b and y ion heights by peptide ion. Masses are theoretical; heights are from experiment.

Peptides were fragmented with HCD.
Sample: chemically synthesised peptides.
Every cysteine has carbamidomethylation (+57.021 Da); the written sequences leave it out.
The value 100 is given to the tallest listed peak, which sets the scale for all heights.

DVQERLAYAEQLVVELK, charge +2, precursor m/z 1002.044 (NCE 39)
147.113 = 89 <y(1)>;
215.103 = 17 <b(2)>;
260.197 = 100 <y(2)>;
343.161 = 14 <b(3)>;
389.239 = 30 <y(3)>;
472.204 = 6 <b(4)>;
488.248 = 27 <b(8)++>;
488.308 = 36 <y(4)>;
523.767 = 46 <b(9)++>;
587.376 = 14 <y(5)>;
588.288 = 44 <b(10)++>;
628.305 = 26 <b(5)>;
652.318 = 28 <b(11)++>;
700.460 = 4 <y(6)>;
708.859 = 34 <b(12)++>;
741.389 = 21 <b(6)>;
758.394 = 1 <b(13)++>;
812.426 = 84 <b(7)>;
944.531 = 2 <y(16)++>;
975.489 = 81 <b(8)>;
1046.526 = 73 <b(9)>;
1175.569 = 96 <b(10)>;
1303.628 = 71 <b(11)>;
1416.712 = 20 <b(12)>;
1515.780 = 3 <b(13)>

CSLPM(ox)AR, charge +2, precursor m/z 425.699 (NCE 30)
175.119 = 8 <y(1)>;
245.626 = 18 <y(4)++>;
246.156 = 3 <y(2)>;
248.070 = 31 <b(2)>;
302.168 = 4 <y(5)++>;
361.154 = 12 <b(3)>;
393.191 = 5 <y(3)>;
490.244 = 100 <y(4)>;
603.328 = 24 <y(5)>;
690.360 = 17 <y(6)>

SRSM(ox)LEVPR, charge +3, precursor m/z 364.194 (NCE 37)
122.574 = 1 <b(2)++>;
136.589 = 6 <y(2)++>;
166.090 = 4 <b(3)++>;
175.119 = 100 <y(1)>;
186.124 = 1 <y(3)++>;
239.608 = 5 <b(4)++>;
244.140 = 33 <b(2)>;
272.172 = 99 <y(2)>;
331.172 = 82 <b(3)>;
371.240 = 69 <y(3)>;
478.208 = 73 <b(4)>;
500.283 = 45 <y(4)>;
591.292 = 12 <b(5)>;
613.367 = 9 <y(5)>;
720.334 = 4 <b(6)>

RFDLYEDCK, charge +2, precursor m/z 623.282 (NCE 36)
147.113 = 24 <y(1)>;
304.177 = 4 <b(2)>;
307.143 = 84 <y(2)>;
348.179 = 1 <b(5)++>;
412.701 = 1 <b(6)++>;
419.204 = 47 <b(3)>;
422.170 = 12 <y(3)>;
532.288 = 29 <b(4)>;
551.213 = 5 <y(4)>;
695.351 = 26 <b(5)>;
714.276 = 3 <y(5)>;
824.394 = 30 <b(6)>;
827.360 = 4 <y(6)>;
939.421 = 100 <b(7)>;
942.387 = 1 <y(7)>;
1089.456 = 1 <y(8)>;
1099.451 = 6 <b(8)>

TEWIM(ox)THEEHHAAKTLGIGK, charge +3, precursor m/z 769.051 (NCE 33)
147.113 = 59 <y(1)>;
204.134 = 59 <y(2)>;
231.098 = 100 <b(2)>;
244.166 = 66 <y(5)++>;
374.240 = 42 <y(4)>;
417.177 = 99 <b(3)>;
498.303 = 50 <y(10)++>;
588.372 = 20 <y(6)>;
764.405 = 73 <y(14)++>;
787.504 = 39 <y(8)>;
814.929 = 50 <y(15)++>;
858.541 = 54 <y(9)>;
888.446 = 79 <y(16)++>;
944.989 = 83 <y(17)++>;
1038.028 = 23 <y(18)++>

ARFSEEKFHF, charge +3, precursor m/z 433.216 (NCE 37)
166.086 = 79 <y(1)>;
228.146 = 55 <b(2)>;
231.627 = 3 <b(4)++>;
289.658 = 4 <y(4)++>;
303.145 = 100 <y(2)>;
375.214 = 30 <b(3)>;
450.214 = 32 <y(3)>;
462.246 = 70 <b(4)>;
498.251 = 11 <b(8)++>;
566.780 = 12 <b(9)++>;
578.309 = 14 <y(4)>;
591.289 = 82 <b(5)>;
707.351 = 5 <y(5)>;
720.331 = 30 <b(6)>;
848.426 = 20 <b(7)>;
995.495 = 4 <b(8)>

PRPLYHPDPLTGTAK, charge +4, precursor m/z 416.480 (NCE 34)
147.113 = 21 <y(1)>;
218.150 = 14 <y(2)>;
239.137 = 2 <y(5)++>;
254.161 = 9 <b(2)>;
319.198 = 4 <y(3)>;
326.171 = 8 <b(8)+++>;
376.219 = 16 <y(4)>;
382.714 = 19 <b(6)++>;
431.240 = 4 <b(7)++>;
438.235 = 2 <y(12)+++>;
464.298 = 4 <b(4)>;
477.267 = 32 <y(5)>;
488.754 = 100 <b(8)++>;
537.280 = 15 <b(9)++>;
593.822 = 5 <b(10)++>;
627.361 = 21 <b(5)>;
687.404 = 3 <y(7)>;
764.420 = 17 <b(6)>;
976.500 = 4 <b(8)>

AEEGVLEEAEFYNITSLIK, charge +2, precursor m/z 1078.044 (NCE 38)
147.113 = 23 <y(1)>;
201.087 = 100 <b(2)>;
260.197 = 21 <y(2)>;
330.130 = 39 <b(3)>;
373.281 = 8 <y(3)>;
387.151 = 35 <b(4)>;
460.313 = 33 <y(4)>;
486.219 = 17 <b(5)>;
561.361 = 43 <y(5)>;
599.304 = 9 <b(6)>;
674.445 = 12 <y(6)>;
728.346 = 5 <b(7)>;
788.488 = 25 <y(7)>;
951.551 = 18 <y(8)>;
1098.619 = 14 <y(9)>;
1227.662 = 13 <y(10)>;
1298.699 = 12 <y(11)>;
1427.742 = 11 <y(12)>;
1556.784 = 10 <y(13)>

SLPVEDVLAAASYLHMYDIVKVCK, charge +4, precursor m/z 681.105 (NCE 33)
136.075 = 25 <imm. Y>;
201.123 = 52 <b(2)>;
307.143 = 39 <y(2)>;
373.733 = 18 <y(6)++>;
406.212 = 24 <y(3)>;
534.307 = 23 <y(4)>;
646.828 = 33 <y(10)++>;
703.370 = 15 <y(11)++>;
746.459 = 13 <y(6)>;
784.902 = 32 <y(12)++>;
828.418 = 69 <y(13)++>;
841.099 = 28 <y(22)+++>;
863.936 = 69 <y(14)++>;
899.455 = 69 <y(15)++>;
934.974 = 100 <y(16)++>;
991.516 = 27 <y(17)++>;
1098.563 = 19 <y(19)++>;
1155.590 = 17 <y(9)>;
1163.084 = 18 <y(20)++>

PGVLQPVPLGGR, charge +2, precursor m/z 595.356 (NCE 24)
155.081 = 9 <b(2)>;
175.119 = 1 <y(1)>;
254.150 = 28 <b(3)>;
289.162 = 3 <y(3)>;
348.214 = 1 <y(7)++>;
367.234 = 20 <b(4)>;
402.246 = 1 <y(4)>;
412.243 = 1 <y(8)++>;
495.293 = 49 <b(5)>;
499.299 = 14 <y(5)>;
598.367 = 3 <y(6)>;
691.414 = 6 <b(7)>;
695.420 = 100 <y(7)>;
823.478 = 22 <y(8)>;
936.562 = 12 <y(9)>;
1035.631 = 1 <y(10)>;
1092.652 = 2 <y(11)>